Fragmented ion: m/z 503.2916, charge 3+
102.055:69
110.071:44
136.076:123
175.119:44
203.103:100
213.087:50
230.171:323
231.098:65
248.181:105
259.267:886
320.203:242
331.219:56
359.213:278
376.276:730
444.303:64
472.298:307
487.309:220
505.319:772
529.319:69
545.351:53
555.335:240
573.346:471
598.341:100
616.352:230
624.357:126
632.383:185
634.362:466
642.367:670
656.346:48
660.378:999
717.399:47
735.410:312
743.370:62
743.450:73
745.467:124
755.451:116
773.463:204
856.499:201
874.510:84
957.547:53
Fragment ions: 660.38 b4 | 505.32 y2 | 376.28 y1 | 642.37 b4-H2O | 573.35 b3 | 634.36 y3 | 230.17 whole tag | 735.41 y4 | 472.30 b2 | 359.21 b1 | 555.34 b3-H2O | 616.35 y3-H2O | 487.31 y2-H2O | 773.46 b5 | 856.50 b6-H2O | 632.38 a4 | 745.47 a5 | 755.45 b5-H2O | 203.10 internal-TE-CO | 874.51 b6 | 102.06 E immonium | 231.10 internal-TE | 444.30 a2 | 331.22 a1 | 545.35 a3 | 213.09 internal-TE-H2O | 717.40 y4-H2O
Best hit: [+229.1629]-ELTSLTEEK[+229.1629] [99%]
Modified residues: a TMT 6/10/11-plex tag on the N-terminus and a TMT 6/10/11-plex tag on K9
Elemental formula: C60[13C]8H116N12[15N]2O23
Theoretical neutral mass: 1506.8547 Da
Bond coverage: 8 of 8
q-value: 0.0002
Organism: Bacillus subtilis
Precursor neutral mass: 1506.853 Da

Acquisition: Source organism: Bacillus subtilis PY79. Protein cleavage by trypsin. The experiment used Orbitrap Fusion as its mass spectrometer.